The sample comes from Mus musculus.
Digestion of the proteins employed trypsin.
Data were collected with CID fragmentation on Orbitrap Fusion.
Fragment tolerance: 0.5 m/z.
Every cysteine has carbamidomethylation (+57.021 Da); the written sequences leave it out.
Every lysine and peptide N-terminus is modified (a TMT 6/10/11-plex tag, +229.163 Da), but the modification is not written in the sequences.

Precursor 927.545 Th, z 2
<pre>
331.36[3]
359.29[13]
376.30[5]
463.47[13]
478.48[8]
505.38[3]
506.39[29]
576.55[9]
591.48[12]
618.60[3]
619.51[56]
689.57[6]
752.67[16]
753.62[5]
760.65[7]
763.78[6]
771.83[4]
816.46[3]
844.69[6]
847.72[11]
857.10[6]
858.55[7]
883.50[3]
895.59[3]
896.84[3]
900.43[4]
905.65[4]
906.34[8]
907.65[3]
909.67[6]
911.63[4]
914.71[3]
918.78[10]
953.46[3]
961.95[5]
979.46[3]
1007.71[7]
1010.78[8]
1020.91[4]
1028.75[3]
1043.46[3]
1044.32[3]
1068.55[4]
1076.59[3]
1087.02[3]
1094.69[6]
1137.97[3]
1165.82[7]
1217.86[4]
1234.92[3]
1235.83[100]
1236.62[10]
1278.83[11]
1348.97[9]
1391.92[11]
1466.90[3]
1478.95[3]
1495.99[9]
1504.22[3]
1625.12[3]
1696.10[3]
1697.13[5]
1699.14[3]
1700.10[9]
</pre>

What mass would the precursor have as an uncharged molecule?
Mass (neutral) 1853.075 Da, computed as (m/z − 1.00728) × 2.

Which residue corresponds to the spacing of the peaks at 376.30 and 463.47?
That is a gap of 87.17, so it matches serine (S) (residue mass 87.03).

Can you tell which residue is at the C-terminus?
The residue is lysine (K).

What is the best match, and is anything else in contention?
EFLPQYSALISK
P(correct): 0.99

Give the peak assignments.
376.30,y1
463.47,y2
576.55,y3
689.57,y4
760.65,y5
847.72,y6
1010.78,y7
1235.83,y9
618.60,y9^2
1348.97,y10
1495.99,y11
359.29,b1
506.39,b2
619.51,b3
844.69,b5
1007.71,b6
1094.69,b7
1165.82,b8
1278.83,b9
1391.92,b10
1217.86,y9-H2O
331.36,a1
478.48,a2
591.48,a3
918.78,parent-H2O^2

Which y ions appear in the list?
y1, y2, y3, y4, y5, y6, y7, y9, y10 and y11.

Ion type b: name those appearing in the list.
b1, b2, b3, b5, b6, b7, b8, b9 and b10.

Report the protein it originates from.
Interferon gamma inducible protein 47 (Ifi47, Q99M59), residues 23 to 34.

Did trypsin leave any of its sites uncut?
No missed sites.